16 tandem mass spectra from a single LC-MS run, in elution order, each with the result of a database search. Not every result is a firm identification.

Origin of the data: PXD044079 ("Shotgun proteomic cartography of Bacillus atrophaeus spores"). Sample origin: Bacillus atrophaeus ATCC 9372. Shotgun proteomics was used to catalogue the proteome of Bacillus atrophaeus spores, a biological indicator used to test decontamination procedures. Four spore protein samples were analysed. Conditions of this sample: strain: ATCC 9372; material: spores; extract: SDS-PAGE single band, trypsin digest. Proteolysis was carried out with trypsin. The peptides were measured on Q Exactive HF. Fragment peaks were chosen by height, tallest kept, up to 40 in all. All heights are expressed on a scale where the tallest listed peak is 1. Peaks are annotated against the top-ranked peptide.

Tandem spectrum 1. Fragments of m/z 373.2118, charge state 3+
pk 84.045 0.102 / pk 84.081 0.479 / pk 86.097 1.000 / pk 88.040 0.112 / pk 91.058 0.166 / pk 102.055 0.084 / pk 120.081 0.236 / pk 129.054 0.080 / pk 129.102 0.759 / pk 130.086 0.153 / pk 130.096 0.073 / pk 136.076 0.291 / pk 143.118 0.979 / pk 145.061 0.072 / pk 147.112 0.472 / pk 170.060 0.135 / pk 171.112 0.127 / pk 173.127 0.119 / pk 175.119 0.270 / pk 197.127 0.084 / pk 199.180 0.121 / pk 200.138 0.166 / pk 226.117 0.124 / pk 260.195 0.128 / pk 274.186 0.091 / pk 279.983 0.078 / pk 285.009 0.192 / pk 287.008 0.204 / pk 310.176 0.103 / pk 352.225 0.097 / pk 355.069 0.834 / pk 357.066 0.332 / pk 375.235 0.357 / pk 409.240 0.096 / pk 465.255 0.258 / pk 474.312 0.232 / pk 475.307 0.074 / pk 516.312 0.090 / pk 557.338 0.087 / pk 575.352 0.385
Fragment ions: y1 175.119 | y2 274.186 | y3 375.235 | y5 575.352 | y6++ 352.225 | b2 171.112 | y5-H2O 557.338 | y8-H2O++ 465.255 | a2 143.118 | imm. E-H2O 84.045 | imm. K-NH3 84.081 | imm. L/I 86.097 | imm. D 88.040 | imm. E 102.055
Best candidate: GLEDKTVTVR
Posterior probability: 0.99
Matched intensity: 45%; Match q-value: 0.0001

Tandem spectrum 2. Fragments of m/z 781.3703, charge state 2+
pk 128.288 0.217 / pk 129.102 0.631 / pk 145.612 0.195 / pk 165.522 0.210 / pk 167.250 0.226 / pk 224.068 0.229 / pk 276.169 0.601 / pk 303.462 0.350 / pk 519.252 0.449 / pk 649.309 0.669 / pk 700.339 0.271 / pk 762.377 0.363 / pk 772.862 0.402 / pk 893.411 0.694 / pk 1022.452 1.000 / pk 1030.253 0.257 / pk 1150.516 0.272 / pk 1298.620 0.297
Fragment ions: y4 519.252 | y6 762.377 | y7 893.411 | y8 1022.452 | y10++ 649.309 | p-NH3++ 772.862 | int(FK) 276.169
Best candidate: YTFKEMKDETNR
Posterior probability: 0.90
Matched intensity: 57%; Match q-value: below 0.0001

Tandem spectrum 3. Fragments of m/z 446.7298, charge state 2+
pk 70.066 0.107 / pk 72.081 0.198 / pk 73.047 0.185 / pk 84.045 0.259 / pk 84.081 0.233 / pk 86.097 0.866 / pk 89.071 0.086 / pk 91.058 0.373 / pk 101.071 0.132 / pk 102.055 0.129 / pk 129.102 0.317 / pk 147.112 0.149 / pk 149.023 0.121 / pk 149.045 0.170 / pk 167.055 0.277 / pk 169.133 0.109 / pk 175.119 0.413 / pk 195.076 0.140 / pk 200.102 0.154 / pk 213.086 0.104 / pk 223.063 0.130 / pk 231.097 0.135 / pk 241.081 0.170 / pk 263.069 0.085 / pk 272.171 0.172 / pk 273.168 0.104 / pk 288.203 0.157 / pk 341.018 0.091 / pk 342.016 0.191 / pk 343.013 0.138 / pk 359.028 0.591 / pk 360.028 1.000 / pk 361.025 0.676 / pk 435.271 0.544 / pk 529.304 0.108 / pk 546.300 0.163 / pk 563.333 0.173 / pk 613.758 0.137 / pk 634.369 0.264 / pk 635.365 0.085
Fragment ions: y1 175.119 | y2 288.203 | y3 435.271 | y4 563.333 | y5 634.369 | y4-NH3 546.300 | b2-H2O 241.081 | a1 102.055 | a2 231.097 | imm. E-H2O 84.045 | imm. L/I 86.097 | imm. Q 101.071
Best candidate: EEAQFIR
Posterior probability: 0.99
Matched intensity: 35%; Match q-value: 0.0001

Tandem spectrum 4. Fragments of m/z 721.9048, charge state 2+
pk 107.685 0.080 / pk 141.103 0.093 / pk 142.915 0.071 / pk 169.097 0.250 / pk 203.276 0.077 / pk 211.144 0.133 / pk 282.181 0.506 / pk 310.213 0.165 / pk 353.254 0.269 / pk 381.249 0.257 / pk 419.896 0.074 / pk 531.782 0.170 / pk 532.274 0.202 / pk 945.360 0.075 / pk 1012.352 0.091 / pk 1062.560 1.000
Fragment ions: y6 532.274 | y11 1062.560 | y11++ 531.782 | b2 169.097 | b3 282.181 | b4 381.249 | a2 141.103 | a4 353.254 | int(PL) 211.144 | int(PLV) 310.213
Best candidate: APLVPAAYKGPSSGK
Posterior probability: 0.90
Matched intensity: 87%; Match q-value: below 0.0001

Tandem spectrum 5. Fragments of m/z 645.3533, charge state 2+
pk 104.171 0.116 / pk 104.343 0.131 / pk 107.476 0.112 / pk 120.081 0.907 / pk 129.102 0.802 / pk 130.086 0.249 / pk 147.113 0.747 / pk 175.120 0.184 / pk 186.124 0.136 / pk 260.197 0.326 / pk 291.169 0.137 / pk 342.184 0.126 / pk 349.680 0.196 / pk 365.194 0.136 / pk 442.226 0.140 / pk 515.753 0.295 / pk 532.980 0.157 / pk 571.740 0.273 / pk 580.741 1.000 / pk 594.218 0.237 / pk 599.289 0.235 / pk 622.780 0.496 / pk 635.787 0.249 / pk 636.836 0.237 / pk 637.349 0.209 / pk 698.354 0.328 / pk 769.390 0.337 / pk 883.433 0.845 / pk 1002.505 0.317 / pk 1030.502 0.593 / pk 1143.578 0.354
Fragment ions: y1 147.113 | y2 260.197 | b5 599.289 | b6 698.354 | b6++ 349.680 | b7 769.390 | b8 883.433 | b8++ 442.226 | b9 1030.502 | b9++ 515.753 | b10 1143.578 | y1-H2O 129.102 | y1-NH3 130.086 | a9 1002.505 | p-NH3++ 636.836 | imm. F 120.081
Best candidate: RQAENVANFLK
Posterior probability: 0.99
Matched intensity: 65%; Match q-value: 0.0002

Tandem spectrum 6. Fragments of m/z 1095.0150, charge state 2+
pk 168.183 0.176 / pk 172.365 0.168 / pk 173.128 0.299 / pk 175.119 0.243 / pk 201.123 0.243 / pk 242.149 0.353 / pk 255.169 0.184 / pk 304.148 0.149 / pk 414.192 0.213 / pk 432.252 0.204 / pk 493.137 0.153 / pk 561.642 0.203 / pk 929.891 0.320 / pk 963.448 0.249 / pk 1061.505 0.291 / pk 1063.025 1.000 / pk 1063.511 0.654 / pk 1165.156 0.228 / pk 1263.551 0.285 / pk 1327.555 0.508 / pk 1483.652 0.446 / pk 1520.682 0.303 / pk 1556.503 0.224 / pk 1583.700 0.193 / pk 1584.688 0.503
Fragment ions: y1 175.119 | y4 432.252 | y11 1327.555 | y13 1483.652 | y14 1584.688 | b2 201.123 | y9-CH4SO 1061.505 | y11-CH4SO 1263.551 | y16-NH3++ 929.891 | a2 173.128
Best candidate: SIIQYTGVSDC[Carbamidomethyl]KM[Oxidation]EEGSLR
Posterior probability: 0.90
Matched intensity: 43%; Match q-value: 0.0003

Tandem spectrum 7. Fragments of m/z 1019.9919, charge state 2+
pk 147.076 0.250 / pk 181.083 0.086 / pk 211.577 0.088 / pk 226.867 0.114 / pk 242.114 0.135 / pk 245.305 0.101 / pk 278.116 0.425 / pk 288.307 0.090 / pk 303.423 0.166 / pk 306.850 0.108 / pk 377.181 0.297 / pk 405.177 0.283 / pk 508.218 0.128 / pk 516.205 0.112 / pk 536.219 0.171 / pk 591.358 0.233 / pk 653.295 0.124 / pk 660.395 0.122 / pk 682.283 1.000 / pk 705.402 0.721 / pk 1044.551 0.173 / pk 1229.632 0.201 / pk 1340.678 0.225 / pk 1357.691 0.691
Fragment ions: y1 147.076 | y2 278.116 | y6 682.283 | b5 591.358 | b6 705.402 | b9 1044.551 | b11 1229.632 | b12 1357.691 | int(PSG) 242.114 | int(PSGY) 405.177 | int(PNQGQQ) 653.295
Best candidate: ILNHLNPNQGQQPSGYMQ
Posterior probability: 0.90
Matched intensity: 70%; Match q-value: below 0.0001

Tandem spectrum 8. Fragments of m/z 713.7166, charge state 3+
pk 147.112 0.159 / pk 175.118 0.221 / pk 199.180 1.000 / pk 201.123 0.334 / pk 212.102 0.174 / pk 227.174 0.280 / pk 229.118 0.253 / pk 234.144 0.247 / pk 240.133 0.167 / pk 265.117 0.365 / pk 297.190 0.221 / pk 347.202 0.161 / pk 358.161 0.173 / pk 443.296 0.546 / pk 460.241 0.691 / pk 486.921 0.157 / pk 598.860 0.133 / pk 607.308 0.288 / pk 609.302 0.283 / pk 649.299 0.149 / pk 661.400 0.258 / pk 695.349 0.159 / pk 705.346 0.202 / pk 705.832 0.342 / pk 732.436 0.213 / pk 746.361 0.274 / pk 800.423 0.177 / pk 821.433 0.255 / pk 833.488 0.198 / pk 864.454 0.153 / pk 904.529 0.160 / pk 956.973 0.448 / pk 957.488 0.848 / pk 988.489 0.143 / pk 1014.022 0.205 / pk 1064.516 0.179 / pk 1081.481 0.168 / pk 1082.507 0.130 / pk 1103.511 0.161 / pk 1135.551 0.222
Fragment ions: y1 147.112 | y4 443.296 | y6 661.400 | y7 732.436 | y8 833.488 | y9 904.529 | b2 227.174 | b11-H2O++ 609.302 | b13-H2O++ 695.349 | a2 199.180 | int(APA) 240.133 | int(PAK) 297.190
Best candidate: IIADSIEKSDYATAFAPAKK
Posterior probability: 0.90
Matched intensity: 33%; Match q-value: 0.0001

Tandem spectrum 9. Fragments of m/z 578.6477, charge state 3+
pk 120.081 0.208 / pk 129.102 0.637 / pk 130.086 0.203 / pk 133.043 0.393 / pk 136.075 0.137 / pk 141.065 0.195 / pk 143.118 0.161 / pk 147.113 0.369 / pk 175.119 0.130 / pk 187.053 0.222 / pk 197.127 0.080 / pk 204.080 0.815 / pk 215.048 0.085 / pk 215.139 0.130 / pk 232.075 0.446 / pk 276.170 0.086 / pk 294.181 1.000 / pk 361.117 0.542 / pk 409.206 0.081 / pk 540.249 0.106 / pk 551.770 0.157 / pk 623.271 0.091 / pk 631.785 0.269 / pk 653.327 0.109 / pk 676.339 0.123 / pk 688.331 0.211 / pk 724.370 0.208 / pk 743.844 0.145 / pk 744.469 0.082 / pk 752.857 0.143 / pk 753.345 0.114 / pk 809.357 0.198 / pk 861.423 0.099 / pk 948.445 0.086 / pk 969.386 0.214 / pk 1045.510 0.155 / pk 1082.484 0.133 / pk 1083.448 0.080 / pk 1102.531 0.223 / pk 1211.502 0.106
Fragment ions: y1 147.113 | y13++ 676.339 | y1-H2O 129.102 | y1-NH3 130.086 | y14-NH3++ 724.370 | a2 143.118 | imm. F 120.081
Best candidate: GLVIM[Oxidation]ANDGKISAFGPK
Posterior probability: 0.60
Not ruled out: TLTKDEDTLTLDQLK - 0.05
More than one peptide fits the precursor and some of the fragments.
Further peaks fit a co-eluting peptide: C[Carbamidomethyl]AELC[Carbamidomethyl]GPSHALMDFK [z=3] - b2 232.075 | y2 294.181 | b3 361.117 | y3 409.206 | y4 540.249 | y7 861.423 | y9 1045.510 | y10 1102.531

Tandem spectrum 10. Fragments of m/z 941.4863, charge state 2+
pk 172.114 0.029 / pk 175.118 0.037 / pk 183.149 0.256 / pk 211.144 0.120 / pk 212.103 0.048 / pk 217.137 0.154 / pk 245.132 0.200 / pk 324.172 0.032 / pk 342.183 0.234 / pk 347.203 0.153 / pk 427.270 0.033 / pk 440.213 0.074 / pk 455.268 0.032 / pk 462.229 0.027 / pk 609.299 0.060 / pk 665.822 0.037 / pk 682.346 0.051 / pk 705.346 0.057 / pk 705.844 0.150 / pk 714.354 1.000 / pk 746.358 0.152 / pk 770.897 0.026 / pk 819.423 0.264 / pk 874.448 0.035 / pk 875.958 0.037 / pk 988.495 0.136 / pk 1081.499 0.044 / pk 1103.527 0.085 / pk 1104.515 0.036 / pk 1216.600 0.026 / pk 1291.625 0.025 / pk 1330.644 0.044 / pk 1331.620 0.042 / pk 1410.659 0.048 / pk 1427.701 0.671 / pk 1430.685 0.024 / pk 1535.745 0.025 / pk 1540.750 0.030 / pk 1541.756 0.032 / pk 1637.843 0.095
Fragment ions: y1 175.118 | y3 347.203 | y4 462.229 | y5 609.299 | y6 746.358 | y7 874.448 | y8 988.495 | y9 1103.527 | y10 1216.600 | y11 1330.644 | y11++ 665.822 | y12 1427.701 | y12++ 714.354 | y13++ 770.897 | y14 1637.843 | y14++ 819.423 | y15++ 875.958 | b2 245.132 | b3 342.183 | b4 455.268 | y12-NH3 1410.659 | y12-H2O++ 705.346 | y12-NH3++ 705.844 | b3-H2O 324.172 | a2 217.137 | a4 427.270 | int(LP-CO) 183.149 | int(LP) 211.144 | int(PN) 212.103 | int(PNLD) 440.213 | int(PNLDNK) 682.346
Best candidate: MLPIPNLDNKHFDTAR
Posterior probability: 0.99
Matched intensity: 94%; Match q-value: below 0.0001

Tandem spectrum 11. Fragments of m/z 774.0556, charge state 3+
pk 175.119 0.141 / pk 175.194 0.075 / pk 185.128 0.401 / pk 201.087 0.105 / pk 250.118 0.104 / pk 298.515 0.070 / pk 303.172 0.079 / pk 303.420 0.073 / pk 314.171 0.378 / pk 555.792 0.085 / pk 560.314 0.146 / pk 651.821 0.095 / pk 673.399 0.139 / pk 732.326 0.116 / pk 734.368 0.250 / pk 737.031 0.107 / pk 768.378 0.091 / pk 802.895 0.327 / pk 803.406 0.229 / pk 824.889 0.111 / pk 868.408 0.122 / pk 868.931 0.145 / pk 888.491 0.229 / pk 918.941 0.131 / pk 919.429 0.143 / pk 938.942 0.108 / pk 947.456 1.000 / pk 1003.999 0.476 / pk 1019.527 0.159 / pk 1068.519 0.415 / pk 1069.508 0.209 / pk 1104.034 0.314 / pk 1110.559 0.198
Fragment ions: y1 175.119 | y2 303.172 | y5 560.314 | y6 673.399 | y9 888.491 | y10 1019.527 | y13++ 734.368 | y14++ 802.895 | y15++ 868.408 | y16++ 918.941 | y17++ 947.456 | y18++ 1003.999 | y19++ 1068.519 | y20++ 1104.034 | b2 185.128 | b3 314.171 | y17-NH3++ 938.942 | p-NH3+++ 768.378 | int(AE) 201.087
Best candidate: IAELGTMHRYEMSGALSGLQR
Posterior probability: 0.99
Matched intensity: 74%; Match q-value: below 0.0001

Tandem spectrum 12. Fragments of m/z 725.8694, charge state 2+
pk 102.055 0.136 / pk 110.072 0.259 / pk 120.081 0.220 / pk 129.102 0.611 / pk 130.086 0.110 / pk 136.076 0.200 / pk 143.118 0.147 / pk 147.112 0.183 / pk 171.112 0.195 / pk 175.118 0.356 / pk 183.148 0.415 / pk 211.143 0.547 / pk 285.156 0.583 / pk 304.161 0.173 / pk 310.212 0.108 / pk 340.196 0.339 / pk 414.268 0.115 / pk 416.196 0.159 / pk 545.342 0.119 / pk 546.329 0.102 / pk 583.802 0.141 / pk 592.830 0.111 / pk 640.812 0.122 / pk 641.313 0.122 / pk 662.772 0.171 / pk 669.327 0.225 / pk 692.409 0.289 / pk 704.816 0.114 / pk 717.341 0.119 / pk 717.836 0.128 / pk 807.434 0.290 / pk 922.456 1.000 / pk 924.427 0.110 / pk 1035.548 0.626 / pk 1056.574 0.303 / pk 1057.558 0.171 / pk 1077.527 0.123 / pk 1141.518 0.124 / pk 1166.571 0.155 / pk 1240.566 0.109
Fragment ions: y1 175.118 | y2 304.161 | y4 545.342 | y5 692.409 | y6 807.434 | y7 922.456 | y8 1035.548 | y9 1166.571 | y9++ 583.802 | y10++ 640.812 | y11++ 669.327 | b2 171.112 | b3 285.156 | b4 416.196 | a2 143.118 | imm. E 102.055 | imm. F 120.081 | y10++ isotope 641.313
Best candidate: LGNMIDDFLKER
Posterior probability: 0.99
Matched intensity: 53%; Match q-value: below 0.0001

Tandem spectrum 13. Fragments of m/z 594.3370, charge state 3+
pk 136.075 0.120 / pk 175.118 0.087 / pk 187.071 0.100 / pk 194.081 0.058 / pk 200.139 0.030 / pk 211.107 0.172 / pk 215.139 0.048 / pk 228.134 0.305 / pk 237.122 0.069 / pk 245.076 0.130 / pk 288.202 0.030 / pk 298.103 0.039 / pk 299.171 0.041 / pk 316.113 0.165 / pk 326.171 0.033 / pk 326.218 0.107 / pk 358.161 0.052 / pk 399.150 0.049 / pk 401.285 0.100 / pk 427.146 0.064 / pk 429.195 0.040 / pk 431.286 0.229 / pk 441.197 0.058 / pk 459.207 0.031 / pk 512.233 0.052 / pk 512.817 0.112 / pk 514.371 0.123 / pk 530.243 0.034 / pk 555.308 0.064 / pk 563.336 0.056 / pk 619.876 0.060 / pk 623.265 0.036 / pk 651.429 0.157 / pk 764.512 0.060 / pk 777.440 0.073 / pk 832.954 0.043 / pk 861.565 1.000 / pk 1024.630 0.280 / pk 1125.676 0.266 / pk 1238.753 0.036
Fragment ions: y1 175.118 | y2 288.202 | y3 401.285 | y4 514.371 | y5 651.429 | y5++ 326.218 | y6 764.512 | y7 861.565 | y7++ 431.286 | y8 1024.630 | y8++ 512.817 | y9 1125.676 | y9++ 563.336 | y10 1238.753 | y13++ 777.440 | b2 228.134 | b3 299.171 | y14-NH3++ 832.954 | b2-NH3 211.107 | a2 200.139 | int(AD) 187.071 | int(LT) 215.139 | int(DE) 245.076 | int(ADE-H2O) 298.103 | int(ADE) 316.113 | int(DEL) 358.161 | int(ADEL) 429.195 | int(DELT) 459.207 | imm. Y 136.075
Best candidate: VQADELTYPLHIIIR
Posterior probability: 0.99
Matched intensity: 87%; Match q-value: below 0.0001

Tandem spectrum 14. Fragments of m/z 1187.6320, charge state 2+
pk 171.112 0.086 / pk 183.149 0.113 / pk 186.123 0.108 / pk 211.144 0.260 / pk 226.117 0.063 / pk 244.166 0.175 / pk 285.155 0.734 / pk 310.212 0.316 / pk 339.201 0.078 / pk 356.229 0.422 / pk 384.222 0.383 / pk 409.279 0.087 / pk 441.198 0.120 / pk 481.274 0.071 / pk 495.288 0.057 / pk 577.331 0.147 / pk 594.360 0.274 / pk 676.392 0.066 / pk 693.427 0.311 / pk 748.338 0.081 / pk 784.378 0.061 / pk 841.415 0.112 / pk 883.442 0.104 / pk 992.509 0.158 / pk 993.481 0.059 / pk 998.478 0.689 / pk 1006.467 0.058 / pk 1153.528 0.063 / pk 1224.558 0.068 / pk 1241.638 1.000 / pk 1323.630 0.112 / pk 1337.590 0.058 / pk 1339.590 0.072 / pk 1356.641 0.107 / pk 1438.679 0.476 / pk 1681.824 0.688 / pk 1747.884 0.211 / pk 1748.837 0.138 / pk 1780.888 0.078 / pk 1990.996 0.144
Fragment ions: y2 244.166 | y11 1241.638 | y15 1681.824 | y15++ 841.415 | y16 1780.888 | b2 171.112 | b3 285.155 | b4 384.222 | b5 481.274 | b6 594.360 | b7 693.427 | y14-NH3++ 784.378 | b6-NH3 577.331 | b7-NH3 676.392 | a4 356.229 | int(PI-CO) 183.149 | int(PI) 211.144 | int(VPI) 310.212 | int(VPIV) 409.279 | int(PEVD) 441.198
Best candidate: VANVPIVPEVDPPEELFAVDPK
Posterior probability: 0.90
Matched intensity: 65%; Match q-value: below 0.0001

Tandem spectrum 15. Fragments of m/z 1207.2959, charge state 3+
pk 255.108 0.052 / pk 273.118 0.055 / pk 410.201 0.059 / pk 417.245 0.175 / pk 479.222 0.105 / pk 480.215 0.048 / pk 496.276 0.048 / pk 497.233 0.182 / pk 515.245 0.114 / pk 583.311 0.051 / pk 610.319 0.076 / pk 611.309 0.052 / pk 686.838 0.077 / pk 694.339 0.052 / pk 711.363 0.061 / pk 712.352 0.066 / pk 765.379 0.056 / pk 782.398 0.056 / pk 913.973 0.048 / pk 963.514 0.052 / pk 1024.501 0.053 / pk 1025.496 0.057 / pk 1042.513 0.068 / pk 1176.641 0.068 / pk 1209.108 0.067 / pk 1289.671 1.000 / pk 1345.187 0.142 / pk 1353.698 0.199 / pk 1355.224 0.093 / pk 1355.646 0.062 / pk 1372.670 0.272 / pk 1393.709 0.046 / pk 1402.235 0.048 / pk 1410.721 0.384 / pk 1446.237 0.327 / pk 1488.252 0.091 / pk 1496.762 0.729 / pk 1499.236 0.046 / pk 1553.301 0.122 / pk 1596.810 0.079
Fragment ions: y3 417.245 | y11 1372.670 | y11++ 686.838 | y15++ 913.973 | y16++ 963.514 | y20++ 1176.641 | y22++ 1289.671 | y23++ 1353.698 | y24++ 1410.721 | y25++ 1446.237 | y26++ 1496.762 | y27++ 1553.301 | y28++ 1596.810 | b5 515.245 | b10 1042.513 | y11-NH3 1355.646 | y23-NH3++ 1345.187 | y24-NH3++ 1402.235 | y26-NH3++ 1488.252 | b4-H2O 410.201 | b5-H2O 497.233 | b6-H2O 610.319 | b6-NH3 611.309 | b7-H2O 711.363 | b7-NH3 712.352 | b8-H2O 782.398 | b10-H2O 1024.501 | b10-NH3 1025.496 | int(ANS-H2O) 255.108 | int(ANS) 273.118
Best candidate: EIANSITANQPEAELIVLLIDERPEEVTDIER
Posterior probability: 0.90
Matched intensity: 89%; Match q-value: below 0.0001

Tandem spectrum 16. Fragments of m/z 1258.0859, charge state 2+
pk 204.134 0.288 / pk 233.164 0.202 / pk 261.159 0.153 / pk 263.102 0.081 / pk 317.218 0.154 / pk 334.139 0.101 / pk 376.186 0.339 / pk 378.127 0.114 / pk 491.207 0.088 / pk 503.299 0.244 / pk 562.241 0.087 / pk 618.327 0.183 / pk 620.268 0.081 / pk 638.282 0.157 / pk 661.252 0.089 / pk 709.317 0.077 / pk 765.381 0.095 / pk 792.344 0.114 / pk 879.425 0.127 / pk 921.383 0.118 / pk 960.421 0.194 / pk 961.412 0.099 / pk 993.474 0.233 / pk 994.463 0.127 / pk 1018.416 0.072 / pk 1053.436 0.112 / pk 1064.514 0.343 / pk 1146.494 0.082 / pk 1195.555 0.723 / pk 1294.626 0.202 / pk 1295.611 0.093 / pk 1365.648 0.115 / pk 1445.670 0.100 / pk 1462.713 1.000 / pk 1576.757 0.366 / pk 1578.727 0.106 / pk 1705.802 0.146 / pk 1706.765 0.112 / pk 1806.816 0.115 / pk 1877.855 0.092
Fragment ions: y2 204.134 | y3 317.218 | y4 503.299 | y5 618.327 | y6 765.381 | y7 879.425 | y8 993.474 | y9 1064.514 | y10 1195.555 | y11 1294.626 | y12 1365.648 | y13 1462.713 | y14 1576.757 | y15 1705.802 | y16 1806.816 | y17 1877.855 | b2 261.159 | b3 376.186 | b5 638.282 | b6 709.317 | b9 1053.436 | y13-NH3 1445.670 | b5-H2O 620.268 | b7-H2O 792.344 | b8-H2O 921.383 | a2 233.164 | int(DF) 263.102 | int(FDA) 334.139 | int(DFD) 378.127
Best candidate: FLDFDATENPAVMANNFDWIGK
Posterior probability: 0.99
Matched intensity: 84%; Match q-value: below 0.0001